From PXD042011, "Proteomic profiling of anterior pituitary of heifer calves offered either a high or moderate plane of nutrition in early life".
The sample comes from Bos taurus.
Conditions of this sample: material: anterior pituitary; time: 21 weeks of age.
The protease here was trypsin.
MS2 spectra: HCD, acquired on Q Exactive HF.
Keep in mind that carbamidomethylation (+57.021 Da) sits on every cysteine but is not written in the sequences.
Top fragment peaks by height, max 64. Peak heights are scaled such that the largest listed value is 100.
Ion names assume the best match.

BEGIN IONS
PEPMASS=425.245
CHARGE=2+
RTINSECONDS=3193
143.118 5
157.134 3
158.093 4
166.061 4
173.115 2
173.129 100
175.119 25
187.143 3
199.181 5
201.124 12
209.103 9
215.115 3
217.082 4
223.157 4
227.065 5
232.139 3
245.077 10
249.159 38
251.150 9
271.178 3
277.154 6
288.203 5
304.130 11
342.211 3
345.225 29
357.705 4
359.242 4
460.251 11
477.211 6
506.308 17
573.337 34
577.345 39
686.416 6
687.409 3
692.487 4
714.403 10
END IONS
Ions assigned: 158.093 y1-NH3, 175.119 y1, 215.115 y2-NH3, 232.139 y2, 249.159 a2, 277.154 b2, 345.225 y3, 460.251 y4, 573.337 y5, 686.416 y6
Putative IDs: {"YLLDIGR": "moderate", "YLIDLGR": "very weak"}